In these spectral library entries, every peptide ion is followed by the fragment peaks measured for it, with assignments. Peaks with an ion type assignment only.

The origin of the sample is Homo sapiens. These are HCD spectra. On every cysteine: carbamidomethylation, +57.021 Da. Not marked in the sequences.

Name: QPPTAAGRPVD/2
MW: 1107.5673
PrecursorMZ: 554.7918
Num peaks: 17
169.134 4 internal PV-28
171.113 30 internal PT-28
181.098 48 internal PT-18
197.129 4 internal PV
198.126 4 a2
199.108 12 internal PT
208.109 100 b2-18
209.093 19 b2-17
252.135 16 internal PTA-18
270.143 3 internal PTA
330.166 6 y3
543.290 29 y5
614.325 40 y6
685.363 33 y7
762.388 4 b8-17
786.415 15 y8
883.466 55 y9
Estimated probability: 0.99